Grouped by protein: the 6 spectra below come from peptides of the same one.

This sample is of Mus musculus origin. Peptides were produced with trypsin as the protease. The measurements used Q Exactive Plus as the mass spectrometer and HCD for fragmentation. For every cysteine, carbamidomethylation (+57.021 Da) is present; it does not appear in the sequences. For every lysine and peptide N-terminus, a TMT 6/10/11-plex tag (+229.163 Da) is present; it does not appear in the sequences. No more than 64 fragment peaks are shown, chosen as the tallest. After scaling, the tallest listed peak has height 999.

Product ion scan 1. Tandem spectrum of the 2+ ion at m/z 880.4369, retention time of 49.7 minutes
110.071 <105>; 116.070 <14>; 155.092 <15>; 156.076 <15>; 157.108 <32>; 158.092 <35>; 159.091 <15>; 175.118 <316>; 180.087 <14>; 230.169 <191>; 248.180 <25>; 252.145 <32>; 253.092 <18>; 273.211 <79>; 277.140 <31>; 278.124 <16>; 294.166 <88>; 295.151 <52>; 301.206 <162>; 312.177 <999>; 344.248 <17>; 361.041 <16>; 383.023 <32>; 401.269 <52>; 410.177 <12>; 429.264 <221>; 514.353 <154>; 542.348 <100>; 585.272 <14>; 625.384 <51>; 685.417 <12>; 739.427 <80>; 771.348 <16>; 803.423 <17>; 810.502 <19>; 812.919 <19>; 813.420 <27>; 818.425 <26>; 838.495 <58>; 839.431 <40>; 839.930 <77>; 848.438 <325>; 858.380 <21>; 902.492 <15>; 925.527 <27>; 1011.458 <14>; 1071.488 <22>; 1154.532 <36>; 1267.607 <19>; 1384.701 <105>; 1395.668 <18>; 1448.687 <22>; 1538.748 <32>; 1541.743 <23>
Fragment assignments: 175.118 y1+, 312.177 y2+, 585.272 y5+, 771.348 y6+, 858.380 y7+, 1071.488 y9+, 301.206 b1+, 429.264 b2+, 542.348 b3+, 803.423 b5+, 902.492 b6+, 1448.687 b11+, 157.108 y1-H2O+, 158.092 y1-NH3+, 294.166 y2-H2O+, 295.151 y2-NH3+, 410.177 y3-NH3+, 1154.532 y10-CH4SO+, 1267.607 y11-CH4SO+, 1395.668 y12-CH4SO+, 625.384 b4-CH4SO+, 739.427 b5-CH4SO+, 838.495 b6-CH4SO+, 925.527 b7-CH4SO+, 1384.701 b11-CH4SO+, 273.211 a1+, 401.269 a2+, 514.353 a3+, 848.438 parent-CH4SO++, 253.092 internal DH, 110.071 imm H, 159.091 imm W, 230.169 cleaved tag
Sequences that fit: {"AQIM[+15.9949]NVSWSADHR": 0.99}

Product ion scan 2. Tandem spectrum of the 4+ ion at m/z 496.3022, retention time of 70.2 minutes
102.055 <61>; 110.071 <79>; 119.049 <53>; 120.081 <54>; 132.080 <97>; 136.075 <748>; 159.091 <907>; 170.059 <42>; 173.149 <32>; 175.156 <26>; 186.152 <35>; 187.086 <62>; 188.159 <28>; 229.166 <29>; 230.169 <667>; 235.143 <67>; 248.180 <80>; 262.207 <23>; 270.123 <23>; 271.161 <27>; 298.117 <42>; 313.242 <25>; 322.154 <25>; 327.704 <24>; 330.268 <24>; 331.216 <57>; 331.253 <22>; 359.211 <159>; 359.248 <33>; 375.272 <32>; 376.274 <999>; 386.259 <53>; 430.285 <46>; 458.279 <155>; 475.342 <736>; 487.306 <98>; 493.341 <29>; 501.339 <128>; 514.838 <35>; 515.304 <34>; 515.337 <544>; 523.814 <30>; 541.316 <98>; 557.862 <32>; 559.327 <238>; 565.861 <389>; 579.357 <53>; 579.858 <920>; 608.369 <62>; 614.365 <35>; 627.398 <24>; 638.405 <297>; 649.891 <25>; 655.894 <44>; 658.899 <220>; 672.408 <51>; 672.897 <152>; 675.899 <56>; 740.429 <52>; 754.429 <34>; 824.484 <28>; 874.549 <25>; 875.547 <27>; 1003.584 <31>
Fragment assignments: 376.274 y1+, 475.342 y2+, 638.405 y3+, 824.484 y4+, 655.894 y6++, 359.211 b1+, 458.279 b2+, 559.327 b3+, 672.408 b4+, 515.337 b5++, 579.858 b6++, 672.897 b7++, 754.429 b8++, 359.248 y1-NH3+, 541.316 b3-H2O+, 331.216 a1+, 430.285 a2+, 487.306 internal KE, 102.055 imm E, 136.075 imm Y, 159.091 imm W, 230.169 cleaved tag
Sequences that fit: {"EVTIKEWYVK": 0.99}

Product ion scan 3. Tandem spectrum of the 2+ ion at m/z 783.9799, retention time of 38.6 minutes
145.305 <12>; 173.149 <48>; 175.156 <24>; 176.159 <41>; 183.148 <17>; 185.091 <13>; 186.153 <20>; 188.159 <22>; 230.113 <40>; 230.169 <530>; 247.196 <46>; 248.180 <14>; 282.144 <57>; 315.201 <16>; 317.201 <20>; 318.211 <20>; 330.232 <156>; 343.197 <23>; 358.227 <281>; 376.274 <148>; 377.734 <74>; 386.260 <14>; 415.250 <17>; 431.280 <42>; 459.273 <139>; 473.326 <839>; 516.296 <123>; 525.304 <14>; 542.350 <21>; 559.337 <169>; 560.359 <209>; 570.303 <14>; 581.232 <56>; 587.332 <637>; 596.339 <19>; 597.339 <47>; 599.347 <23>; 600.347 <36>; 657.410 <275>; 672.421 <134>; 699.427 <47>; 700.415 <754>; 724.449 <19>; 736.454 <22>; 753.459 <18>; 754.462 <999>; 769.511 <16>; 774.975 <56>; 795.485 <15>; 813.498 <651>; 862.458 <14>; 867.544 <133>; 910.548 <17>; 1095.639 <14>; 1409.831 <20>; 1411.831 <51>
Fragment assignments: 376.274 y1+, 473.326 y2+, 560.359 y3+, 657.410 y4+, 754.462 y5+, 377.734 y5++, 867.544 y6+, 358.227 b1+, 459.273 b2+, 516.296 b3+, 587.332 b4+, 700.415 b5+, 813.498 b6+, 910.548 b7+, 542.350 y3-H2O+, 736.454 y5-H2O+, 570.303 b4-NH3+, 795.485 b6-H2O+, 330.232 a1+, 431.280 a2+, 559.337 a4+, 672.421 a5+, 774.975 parent-H2O++, 185.091 internal PS, 230.113 internal TGA, 282.144 internal PPS, 343.197 internal TGAI, 230.169 cleaved tag
Sequences that fit: {"QTGAILPPSPK": 0.99}

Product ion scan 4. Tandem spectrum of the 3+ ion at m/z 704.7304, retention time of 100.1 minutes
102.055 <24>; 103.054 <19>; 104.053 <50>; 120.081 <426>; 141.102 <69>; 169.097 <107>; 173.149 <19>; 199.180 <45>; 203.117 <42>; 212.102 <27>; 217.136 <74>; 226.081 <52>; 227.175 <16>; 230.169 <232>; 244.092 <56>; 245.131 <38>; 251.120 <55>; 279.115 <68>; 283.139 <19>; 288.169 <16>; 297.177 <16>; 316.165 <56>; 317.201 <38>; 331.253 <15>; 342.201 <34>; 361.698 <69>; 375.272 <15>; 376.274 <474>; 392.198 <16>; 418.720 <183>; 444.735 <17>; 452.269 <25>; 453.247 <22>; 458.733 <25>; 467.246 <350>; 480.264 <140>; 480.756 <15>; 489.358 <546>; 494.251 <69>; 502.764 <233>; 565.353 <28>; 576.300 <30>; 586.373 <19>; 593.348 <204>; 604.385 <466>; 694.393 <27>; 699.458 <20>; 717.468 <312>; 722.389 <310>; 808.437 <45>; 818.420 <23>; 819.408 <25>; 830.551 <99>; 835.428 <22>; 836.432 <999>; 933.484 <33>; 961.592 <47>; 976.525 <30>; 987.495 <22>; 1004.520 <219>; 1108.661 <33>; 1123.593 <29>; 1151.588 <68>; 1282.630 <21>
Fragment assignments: 376.274 y1+, 489.358 y2+, 604.385 y3+, 717.468 y4+, 830.551 y5+, 961.592 y6+, 1108.661 y7+, 317.201 b1+, 480.264 b2+, 593.348 b3+, 722.389 b4+, 836.432 b5+, 933.484 b6+, 1004.520 b7+, 1151.588 b8+, 1282.630 b9+, 586.373 y3-H2O+, 699.458 y4-H2O+, 818.420 b5-H2O+, 819.408 b5-NH3+, 987.495 b7-NH3+, 452.269 a2+, 565.353 a3+, 694.393 a4+, 808.437 a5+, 976.525 a7+, 1123.593 a8+, 141.102 internal PA-CO, 169.097 internal PA, 199.180 internal LL-CO, 212.102 internal NP, 217.136 internal ML-CO, 226.081 internal EN-H2O, 227.175 internal LL, 244.092 internal EN, 245.131 internal ML, 251.120 internal FM-CO, 279.115 internal FM, 283.139 internal NPA, 316.165 internal PAF, 342.201 internal LLD, 392.198 internal FML, 102.055 imm E, 104.053 imm M, 120.081 imm F, 230.169 cleaved tag
Sequences that fit: {"SYLENPAFMLLDLK": 0.99}

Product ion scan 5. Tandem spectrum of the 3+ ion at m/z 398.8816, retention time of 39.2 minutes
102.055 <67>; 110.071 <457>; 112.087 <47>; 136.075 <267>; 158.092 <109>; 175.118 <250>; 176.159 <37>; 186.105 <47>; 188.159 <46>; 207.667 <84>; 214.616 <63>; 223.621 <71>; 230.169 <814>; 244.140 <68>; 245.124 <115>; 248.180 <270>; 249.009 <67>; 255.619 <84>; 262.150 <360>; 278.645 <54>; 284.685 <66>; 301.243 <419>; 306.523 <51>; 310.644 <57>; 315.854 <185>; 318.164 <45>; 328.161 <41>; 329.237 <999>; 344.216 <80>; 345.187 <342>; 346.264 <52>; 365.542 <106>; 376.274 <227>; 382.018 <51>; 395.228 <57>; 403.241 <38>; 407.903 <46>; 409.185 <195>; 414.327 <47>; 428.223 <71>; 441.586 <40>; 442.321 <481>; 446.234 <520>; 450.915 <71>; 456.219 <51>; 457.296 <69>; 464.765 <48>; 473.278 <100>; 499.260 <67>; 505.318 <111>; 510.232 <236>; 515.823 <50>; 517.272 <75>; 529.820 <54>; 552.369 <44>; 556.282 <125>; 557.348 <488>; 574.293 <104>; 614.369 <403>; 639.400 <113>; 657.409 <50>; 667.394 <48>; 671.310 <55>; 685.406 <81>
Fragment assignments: 175.118 y1+, 262.150 y2+, 409.185 y3+, 510.232 y4+, 255.619 y4++, 329.237 b1+, 442.321 b2+, 557.348 b3+, 614.369 b4+, 685.406 b5+, 158.092 y1-NH3+, 244.140 y2-H2O+, 245.124 y2-NH3+, 345.187 y3-CH4SO+, 446.234 y4-CH4SO+, 223.621 y4-CH4SO++, 517.272 y5-CH4SO+, 574.293 y6-CH4SO+, 310.644 y6-H2O++, 667.394 b5-H2O+, 301.243 a1+, 414.327 a2+, 657.409 a5+, 112.087 imm R-NH3, 230.169 cleaved tag
Sequences that fit: {"VIDGATM[+15.9949]SR": 0.99}

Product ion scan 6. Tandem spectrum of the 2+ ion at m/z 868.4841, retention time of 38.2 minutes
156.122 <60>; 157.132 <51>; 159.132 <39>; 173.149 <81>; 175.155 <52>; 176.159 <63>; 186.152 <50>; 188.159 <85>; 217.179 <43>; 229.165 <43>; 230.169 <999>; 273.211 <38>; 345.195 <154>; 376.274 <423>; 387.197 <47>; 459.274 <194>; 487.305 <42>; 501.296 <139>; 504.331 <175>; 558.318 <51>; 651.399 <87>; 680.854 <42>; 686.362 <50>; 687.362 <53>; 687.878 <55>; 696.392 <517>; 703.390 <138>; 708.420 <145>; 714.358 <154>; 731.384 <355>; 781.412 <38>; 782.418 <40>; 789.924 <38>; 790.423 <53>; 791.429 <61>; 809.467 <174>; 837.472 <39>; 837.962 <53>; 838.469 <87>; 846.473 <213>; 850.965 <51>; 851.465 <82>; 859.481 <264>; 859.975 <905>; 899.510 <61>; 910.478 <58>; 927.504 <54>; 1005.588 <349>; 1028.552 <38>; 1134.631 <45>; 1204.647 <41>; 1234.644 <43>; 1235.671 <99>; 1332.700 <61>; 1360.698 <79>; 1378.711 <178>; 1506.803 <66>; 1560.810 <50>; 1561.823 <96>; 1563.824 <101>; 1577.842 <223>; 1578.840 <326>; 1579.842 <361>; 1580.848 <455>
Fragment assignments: 376.274 y1+, 504.331 y2+, 651.399 y3+, 708.420 y4+, 809.467 y5+, 1005.588 y7+, 1134.631 y8+, 1235.671 y9+, 696.392 y10++, 345.195 b1+, 501.296 b2+, 731.384 b4+, 927.504 b6+, 1028.552 b7+, 1360.698 b10+, 680.854 b10++, 487.305 y2-NH3+, 687.878 y10-NH3++, 714.358 b4-NH3+, 910.478 b6-NH3+, 703.390 a4+, 899.510 a6+, 1332.700 a10+, 859.481 parent-H2O++, 859.975 parent-NH3++, 387.197 internal RTE, 230.169 cleaved tag
Sequences that fit: {"DRTEPVTGFQK": 0.99}

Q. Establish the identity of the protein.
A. Lipoamide acyltransferase component of branched-chain alpha-keto acid dehydrogenase complex, mitochondrial (Dbt, P53395).

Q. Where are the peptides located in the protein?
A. EVTIKEWYVK (78-87), QTGAILPPSPK (212-222), DRTEPVTGFQK (251-261), AQIMNVSWSADHR (441-453), VIDGATMSR (454-462), SYLENPAFMLLDLK (469-482).

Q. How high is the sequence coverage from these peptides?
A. 14% (68 of 482 residues).